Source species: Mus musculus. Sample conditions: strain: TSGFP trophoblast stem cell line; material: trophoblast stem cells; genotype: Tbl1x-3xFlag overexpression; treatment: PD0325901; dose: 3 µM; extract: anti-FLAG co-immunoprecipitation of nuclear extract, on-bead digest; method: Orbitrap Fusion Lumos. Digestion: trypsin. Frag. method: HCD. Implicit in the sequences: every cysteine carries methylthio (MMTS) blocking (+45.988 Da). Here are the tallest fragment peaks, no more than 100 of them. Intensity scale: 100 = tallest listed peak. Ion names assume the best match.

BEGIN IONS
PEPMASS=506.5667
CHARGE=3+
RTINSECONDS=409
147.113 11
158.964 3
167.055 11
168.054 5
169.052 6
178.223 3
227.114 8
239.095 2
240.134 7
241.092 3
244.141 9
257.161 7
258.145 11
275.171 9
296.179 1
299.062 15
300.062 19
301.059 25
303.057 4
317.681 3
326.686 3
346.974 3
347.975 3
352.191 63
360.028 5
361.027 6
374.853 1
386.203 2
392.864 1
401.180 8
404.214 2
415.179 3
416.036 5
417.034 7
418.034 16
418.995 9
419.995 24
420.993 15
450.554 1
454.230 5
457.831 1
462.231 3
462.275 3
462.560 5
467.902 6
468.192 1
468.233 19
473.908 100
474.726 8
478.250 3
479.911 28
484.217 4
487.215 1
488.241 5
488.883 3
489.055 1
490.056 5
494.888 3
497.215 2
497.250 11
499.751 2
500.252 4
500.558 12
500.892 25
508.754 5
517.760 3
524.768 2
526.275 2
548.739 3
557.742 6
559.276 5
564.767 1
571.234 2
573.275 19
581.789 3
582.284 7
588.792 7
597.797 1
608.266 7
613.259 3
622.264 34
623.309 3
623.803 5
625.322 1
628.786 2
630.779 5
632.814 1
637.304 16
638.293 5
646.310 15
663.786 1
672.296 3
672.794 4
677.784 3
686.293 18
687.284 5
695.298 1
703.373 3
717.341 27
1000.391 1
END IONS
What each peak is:
y1 +K 147.113
y2 +Q 275.171
y3 +E 404.214
y6 +PSE 717.341
b2 +SR 244.141
b4 +PH 478.250
b5^2+ +R 317.681
b6^2+ +S(ph) 401.180
b9^2+ +PSE 557.742
b10^2+ +E 622.264
b11^2+ +Q 686.293
y2-H2O 257.161
y2-NH3 258.145
y3-H2O 386.203
y10-H3PO4^2+ 588.792
b2-NH3 227.114
b6-H3PO4 703.373
b6-H3PO4^2+ 352.191
b8-H2O^2+ 484.217
b9-H3PO4^2+ 508.754
b9-H2O^2+ 548.739
b10-H3PO4^2+ 573.275
b10-H2O^2+ 613.259
b11-H3PO4^2+ 637.304
b11-NH3^2+ 677.784
precursor-H3PO4^3+ 473.908
precursor-H2O^3+ 500.558
precursor-NH3^3+ 500.892
int PSEEQ 571.234
Peptide call: SRPHRS(ph)PSEEQK
Probability: 99%
Lower-ranked matches: none in contention
Modified residues: phosphorylation on S6
Elemental formula: C58H97N22O24P
Cleavages seen: 7 of 11
Protein: Corepressor interacting with RBPJ 1 (Cir1, Q9DA19)
Protein positions: 420-431
Protein's organism: Mus musculus
Precursor neutral mass: 1516.678 Da